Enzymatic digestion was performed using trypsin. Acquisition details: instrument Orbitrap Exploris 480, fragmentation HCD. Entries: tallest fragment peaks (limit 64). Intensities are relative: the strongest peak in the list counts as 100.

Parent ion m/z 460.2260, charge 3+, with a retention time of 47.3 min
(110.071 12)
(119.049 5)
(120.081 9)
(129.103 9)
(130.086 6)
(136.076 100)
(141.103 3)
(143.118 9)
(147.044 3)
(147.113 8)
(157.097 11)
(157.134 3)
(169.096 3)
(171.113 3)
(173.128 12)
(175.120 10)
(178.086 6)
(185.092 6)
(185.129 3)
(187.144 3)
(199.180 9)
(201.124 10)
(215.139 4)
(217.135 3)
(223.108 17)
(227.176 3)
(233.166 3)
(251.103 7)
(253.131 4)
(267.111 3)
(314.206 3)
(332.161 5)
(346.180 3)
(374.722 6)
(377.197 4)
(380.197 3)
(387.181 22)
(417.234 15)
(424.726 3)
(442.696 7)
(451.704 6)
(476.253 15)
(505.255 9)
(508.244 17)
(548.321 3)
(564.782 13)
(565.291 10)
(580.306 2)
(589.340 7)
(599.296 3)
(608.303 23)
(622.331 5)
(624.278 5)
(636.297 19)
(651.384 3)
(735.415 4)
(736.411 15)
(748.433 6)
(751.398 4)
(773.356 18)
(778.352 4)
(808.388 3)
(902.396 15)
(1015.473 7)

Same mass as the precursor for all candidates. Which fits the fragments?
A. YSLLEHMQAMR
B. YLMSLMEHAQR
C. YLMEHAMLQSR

Option A.

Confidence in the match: 0.99
Labelled peaks:
m/z 175.12: y(1)
m/z 377.20: y(3)
m/z 505.26: y(4)
m/z 253.13: y(4)²⁺
m/z 636.30: y(5)
m/z 773.36: y(6)
m/z 387.18: y(6)²⁺
m/z 902.40: y(7)
m/z 451.70: y(7)²⁺
m/z 1015.47: y(8)
m/z 508.24: y(8)²⁺
m/z 564.78: y(9)²⁺
m/z 608.30: y(10)²⁺
m/z 251.10: b(2)
m/z 442.70: y(7)-H2O²⁺
m/z 599.30: y(10)-H2O²⁺
m/z 346.18: b(3)-H2O
m/z 223.11: a(2)
m/z 173.13: SL-CO internal
m/z 199.18: LL-CO internal
m/z 201.12: SL internal
m/z 227.18: LL internal
m/z 267.11: EH internal
m/z 314.21: SLL internal
m/z 110.07: imm(H)
m/z 136.08: imm(Y)
Apparently also in the isolation window: SPFLPTMK, 2+, precursor 460.75. Ions: y(1) 147.11, b(2) 185.09, b(3) 332.16, y(4) 476.25, y(5) 589.34, y(6) 736.41